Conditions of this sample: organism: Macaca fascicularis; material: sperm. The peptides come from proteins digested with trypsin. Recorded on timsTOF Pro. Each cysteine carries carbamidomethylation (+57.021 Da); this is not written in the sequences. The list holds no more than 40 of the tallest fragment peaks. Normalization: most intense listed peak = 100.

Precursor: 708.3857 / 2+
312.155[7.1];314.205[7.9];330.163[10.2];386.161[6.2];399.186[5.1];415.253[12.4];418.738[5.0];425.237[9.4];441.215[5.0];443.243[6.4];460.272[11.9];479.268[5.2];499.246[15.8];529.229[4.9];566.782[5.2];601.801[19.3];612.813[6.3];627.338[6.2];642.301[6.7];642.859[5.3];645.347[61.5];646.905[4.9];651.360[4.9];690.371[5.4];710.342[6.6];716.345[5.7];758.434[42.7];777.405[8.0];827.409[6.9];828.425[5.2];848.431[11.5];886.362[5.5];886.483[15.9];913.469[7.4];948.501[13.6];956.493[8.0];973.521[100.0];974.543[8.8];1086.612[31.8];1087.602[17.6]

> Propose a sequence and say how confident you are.
ESILSQIGQEALK [firm]

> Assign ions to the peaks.
312.155: b3-H2O
314.205: y3-NH3
330.163: b3
386.161: int. GQEA
415.253: a4
425.237: b4-H2O
443.243: b4
460.272: y4
627.338: y6-H2O
645.347: y6
758.434: y7
828.425: b8
886.483: y8
956.493: b9
973.521: y9
1086.612: y10

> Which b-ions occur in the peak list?
b3, b4, b8 and b9.

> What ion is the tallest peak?
The peak at m/z 973.521 is y9: the last 9 residues (SQIGQEALK), charge 1+.

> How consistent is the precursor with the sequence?
The expected m/z is 708.3907, making the error -7.0 ppm.